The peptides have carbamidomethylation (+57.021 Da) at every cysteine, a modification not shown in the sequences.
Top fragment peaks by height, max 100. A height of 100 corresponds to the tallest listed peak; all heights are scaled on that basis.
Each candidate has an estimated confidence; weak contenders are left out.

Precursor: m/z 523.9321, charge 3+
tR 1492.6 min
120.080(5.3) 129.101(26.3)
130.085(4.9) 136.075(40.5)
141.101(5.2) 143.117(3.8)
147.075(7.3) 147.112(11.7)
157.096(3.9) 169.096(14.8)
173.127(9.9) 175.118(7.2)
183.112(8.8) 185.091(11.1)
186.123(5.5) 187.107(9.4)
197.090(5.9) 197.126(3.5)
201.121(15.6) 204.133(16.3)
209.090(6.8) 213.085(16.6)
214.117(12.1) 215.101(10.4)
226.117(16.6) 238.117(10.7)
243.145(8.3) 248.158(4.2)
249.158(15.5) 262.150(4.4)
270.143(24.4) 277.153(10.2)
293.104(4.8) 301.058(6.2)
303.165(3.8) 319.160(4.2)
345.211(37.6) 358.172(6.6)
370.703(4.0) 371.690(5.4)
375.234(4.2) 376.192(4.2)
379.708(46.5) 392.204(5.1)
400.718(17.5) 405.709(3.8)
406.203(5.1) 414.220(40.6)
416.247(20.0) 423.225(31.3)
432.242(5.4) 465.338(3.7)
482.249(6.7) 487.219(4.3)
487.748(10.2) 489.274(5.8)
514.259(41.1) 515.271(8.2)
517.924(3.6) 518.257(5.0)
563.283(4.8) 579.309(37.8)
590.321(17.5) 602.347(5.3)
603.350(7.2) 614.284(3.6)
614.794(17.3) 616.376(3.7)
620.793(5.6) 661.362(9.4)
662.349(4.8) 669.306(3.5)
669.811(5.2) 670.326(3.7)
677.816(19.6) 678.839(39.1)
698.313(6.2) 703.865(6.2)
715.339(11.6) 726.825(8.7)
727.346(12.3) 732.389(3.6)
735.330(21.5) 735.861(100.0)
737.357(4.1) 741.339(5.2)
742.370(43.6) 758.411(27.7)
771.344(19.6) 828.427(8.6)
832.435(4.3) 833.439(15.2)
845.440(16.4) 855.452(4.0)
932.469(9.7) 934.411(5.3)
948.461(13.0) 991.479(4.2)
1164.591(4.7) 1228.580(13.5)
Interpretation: VNKPM(ox)ELYYAPTK
ID confidence: firm, 99%
Modifications: oxidation on M5; Monoisotopic mass: 1568.7909 Da; Precursor error: -10.4 ppm; Backbone bonds with an ion: 10 of 12; Observed mass: 1568.774 Da; Residues the ladder does not order: P4-E6
Peak identities: 735.861: y12²⁺, 742.370: y6, 136.075: imm Y, 678.839: y11²⁺, 579.309: y5, 345.211: y3, 129.101: y1-H2O, 270.143: internal APT, 416.247: y4, 614.794: y10²⁺, 1228.580: y10, 727.346: y12-NH3²⁺, 214.117: b2, 147.112: y1, 715.339: b6, 828.427: b7, 358.172: b6²⁺, 703.865: y12-CH4SO²⁺, 698.313: b6-NH3, 197.090: b2-NH3, 186.123: a2, 371.690: y6²⁺, 406.203: b7-NH3²⁺, 518.257: parent-NH3³⁺, 130.085: y1-NH3, 1164.591: y10-CH4SO, 487.219: internal PM(ox)EL, 991.479: b8, 248.158: y2, 855.452: y7, 405.709: b7-H2O²⁺, 670.326: y11-NH3²⁺, 517.924: parent-H2O³⁺

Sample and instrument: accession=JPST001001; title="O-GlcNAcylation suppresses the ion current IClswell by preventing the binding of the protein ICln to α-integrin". The sample was sourced from Homo sapiens. The protein sample was treated with trypsin for digestion. What were the spectra measured on? Q Exactive.